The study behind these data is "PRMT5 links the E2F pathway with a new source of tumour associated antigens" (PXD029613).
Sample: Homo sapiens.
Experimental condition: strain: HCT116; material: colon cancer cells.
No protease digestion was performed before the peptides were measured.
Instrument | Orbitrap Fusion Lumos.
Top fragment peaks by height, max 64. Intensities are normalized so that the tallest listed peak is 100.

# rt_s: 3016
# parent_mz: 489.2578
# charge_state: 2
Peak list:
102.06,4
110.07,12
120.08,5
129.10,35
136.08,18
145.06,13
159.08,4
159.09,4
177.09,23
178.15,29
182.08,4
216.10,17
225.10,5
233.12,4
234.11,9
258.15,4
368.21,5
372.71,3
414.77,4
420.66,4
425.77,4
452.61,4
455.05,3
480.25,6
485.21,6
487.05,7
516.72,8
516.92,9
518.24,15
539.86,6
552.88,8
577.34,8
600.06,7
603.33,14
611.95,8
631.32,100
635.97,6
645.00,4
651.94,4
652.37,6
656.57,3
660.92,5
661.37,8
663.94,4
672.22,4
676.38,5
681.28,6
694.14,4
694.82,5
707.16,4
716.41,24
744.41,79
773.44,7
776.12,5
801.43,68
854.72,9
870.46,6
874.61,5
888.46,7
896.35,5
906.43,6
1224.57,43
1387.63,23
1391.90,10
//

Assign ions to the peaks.
177.09 y2 | 234.11 y3 | 518.24 b4 | 631.32 b5 | 744.41 b6 | 372.71 b6^2 | 801.43 b7 | 888.46 b8 | 159.08 y2-H2O | 216.10 y3-H2O | 870.46 b8-H2O | 603.33 a5 | 716.41 a6 | 773.44 a7 | 480.25 p-H2O^2 | 145.06 GS internal | 258.15 LGS internal | 102.06 imm(E)

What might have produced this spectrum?
REMTILGSA
Reliability: almost certain, 99%
Other possibilities: n/a

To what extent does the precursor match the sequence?
The calculated m/z comes out at 489.2579, for an error of -0.1 ppm.